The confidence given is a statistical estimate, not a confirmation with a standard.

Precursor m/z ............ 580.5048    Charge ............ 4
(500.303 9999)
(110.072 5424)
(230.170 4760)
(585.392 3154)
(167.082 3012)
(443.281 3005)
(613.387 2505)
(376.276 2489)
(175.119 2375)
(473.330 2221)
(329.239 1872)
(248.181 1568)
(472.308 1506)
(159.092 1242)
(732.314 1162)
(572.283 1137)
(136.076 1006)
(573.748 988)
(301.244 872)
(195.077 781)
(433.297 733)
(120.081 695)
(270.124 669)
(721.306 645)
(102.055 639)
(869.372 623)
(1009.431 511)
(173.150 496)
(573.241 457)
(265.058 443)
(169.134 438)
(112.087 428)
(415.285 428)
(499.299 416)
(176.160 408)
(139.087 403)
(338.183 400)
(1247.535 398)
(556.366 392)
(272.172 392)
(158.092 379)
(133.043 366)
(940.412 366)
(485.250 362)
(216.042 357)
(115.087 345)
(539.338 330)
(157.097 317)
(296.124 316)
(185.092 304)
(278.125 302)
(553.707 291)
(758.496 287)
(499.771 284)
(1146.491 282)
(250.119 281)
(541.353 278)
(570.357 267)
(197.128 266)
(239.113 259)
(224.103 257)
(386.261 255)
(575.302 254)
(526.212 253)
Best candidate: [TMT6plex]-VNGLPS[Phospho]PTHS[Phospho]AHC[Carbamidomethyl]SFYR
Reliability: fairly confident
Alternatives: none
Modifications: a TMT 6/10/11-plex tag on the N-terminus, phosphorylation on S6, phosphorylation on S10 and carbamidomethylation on C13 | Theoretical neutral mass: 2317.9908 Da | Matched intensity: 67% | Residues whose order the peaks leave open: P5-S10
Ions assigned: immonium H = 110.072; immonium R-17 = 112.087; immonium F = 120.081; immonium C(cam) = 133.043; immonium Y = 136.076; y1-17 = 158.092; y1 = 175.119; tag ion = 230.170; internal TH = 239.113; internal PS[Phospho] = 265.058; a1 = 301.244; b1 = 329.239; y2 = 338.183; a2 = 415.285; b2 = 443.281; a3 = 472.308; y3 = 485.250; b3 = 500.303; y4 = 572.283; y9-98(2+) = 573.748; a4 = 585.392; b4 = 613.387; y5 = 732.314; y6 = 869.372; y7 = 940.412; y8-98 = 1009.431; y9-98 = 1146.491; y10-98 = 1247.535

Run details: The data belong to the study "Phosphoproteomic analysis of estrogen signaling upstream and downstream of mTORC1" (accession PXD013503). Organism(s): Homo sapiens. The sample: strain: MCF-7; material: cells; mixed conditions: estrogen; estrogen plus rapamycin. Measurements were performed with Q Exactive as the instrument.